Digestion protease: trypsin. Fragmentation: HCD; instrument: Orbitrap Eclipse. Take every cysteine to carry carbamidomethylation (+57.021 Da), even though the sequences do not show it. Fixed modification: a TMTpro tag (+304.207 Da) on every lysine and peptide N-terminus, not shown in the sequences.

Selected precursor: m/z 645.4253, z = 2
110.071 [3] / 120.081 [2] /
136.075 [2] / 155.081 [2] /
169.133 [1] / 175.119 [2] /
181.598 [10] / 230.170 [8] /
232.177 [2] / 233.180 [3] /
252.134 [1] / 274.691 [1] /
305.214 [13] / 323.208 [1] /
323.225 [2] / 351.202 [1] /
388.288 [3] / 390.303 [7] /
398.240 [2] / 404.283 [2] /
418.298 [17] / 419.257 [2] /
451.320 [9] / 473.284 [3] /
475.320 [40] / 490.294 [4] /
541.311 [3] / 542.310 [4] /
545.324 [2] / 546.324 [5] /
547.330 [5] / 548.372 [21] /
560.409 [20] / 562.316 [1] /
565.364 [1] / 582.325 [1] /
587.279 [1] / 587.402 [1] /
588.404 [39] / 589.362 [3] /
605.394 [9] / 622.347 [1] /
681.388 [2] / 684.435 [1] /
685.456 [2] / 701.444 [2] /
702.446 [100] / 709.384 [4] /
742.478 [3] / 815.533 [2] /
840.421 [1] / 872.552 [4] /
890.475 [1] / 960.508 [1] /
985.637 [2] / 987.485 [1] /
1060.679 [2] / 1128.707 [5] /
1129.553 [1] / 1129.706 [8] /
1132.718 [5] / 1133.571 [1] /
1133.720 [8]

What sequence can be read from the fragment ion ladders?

Neutral mass 1288.836 Da (precursor m/z 645.4253, 2+).

We read the y series from the C-terminus, starting from water plus a proton (19.018):
y1 451.320: +432.302 = K(+304.21)
y2 548.372: +97.052 = P
y3 605.394: +57.022 = G
y4 702.446: +97.052 = P
y5 815.533: +113.087 = L/I
y6 872.552: +57.019 = G
From the last y ion to the whole peptide (MH+): 417.29 = L/I with the terminal +304.21

We read the b series from the N-terminus, starting from a proton (1.007):
b1 418.298: +417.291 = L/I with the terminal +304.21
b2 475.320: +57.022 = G
b3 588.404: +113.084 = L/I
b4 685.456: +97.052 = P
b5 742.478: +57.022 = G
What remains between the final b ion and the whole peptide (MH+, less water)? 529.35 = a gap that fits K(+304.21) + P (order open)

The peptide assignment is LGIPGPK, for which the calculated mass is 1288.836 Da. Caveat: nothing in these steps tells L from I.

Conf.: 99%
Peak assignments: 451.320 (y1), 548.372 (y2), 605.394 (y3), 702.446 (y4), 815.533 (y5), 872.552 (y6), 418.298 (b1), 475.320 (b2), 588.404 (b3), 685.456 (b4), 742.478 (b5), 684.435 (y4-H2O), 390.303 (a1), 560.409 (a3), 155.081 (internal PG), 252.134 (internal PGP), 305.214 (whole tag)